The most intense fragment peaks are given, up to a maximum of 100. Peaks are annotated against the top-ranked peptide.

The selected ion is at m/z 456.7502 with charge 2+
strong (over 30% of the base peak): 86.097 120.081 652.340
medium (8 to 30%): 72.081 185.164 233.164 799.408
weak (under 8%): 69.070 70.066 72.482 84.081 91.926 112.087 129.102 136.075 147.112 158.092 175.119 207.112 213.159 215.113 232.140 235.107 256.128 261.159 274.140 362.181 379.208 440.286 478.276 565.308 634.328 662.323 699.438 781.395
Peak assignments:
175.119 → y1
232.140 → y2
379.208 → y3
478.276 → y4
565.308 → y5
652.340 → y6
799.408 → y7
261.159 → b2
158.092 → y1-NH3
215.113 → y2-NH3
362.181 → y3-NH3
634.328 → y6-H2O
781.395 → y7-H2O
233.164 → a2
207.112 → int. FS-CO
235.107 → int. FS
256.128 → int. SSV-H2O
274.140 → int. SSV
72.081 → immonium V
86.097 → immonium L/I
112.087 → immonium R-NH3
120.081 → immonium F
Assignment: IFSSVFGR, 99%
Explained intensity: 86% | Bond coverage: 7 of 7 | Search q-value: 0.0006 | Order taken from the database: none

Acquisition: Sample conditions: organism: SEM1b microbial consortium (Ruminiclostridium thermocellum, Coprothermobacter proteolyticus, Methanothermobacter thermautotrophicus and others); material: cells from culture; medium: spruce cellulose medium; time: 18 h. Digest: trypsin. Run on Q Exactive, fragmented with HCD.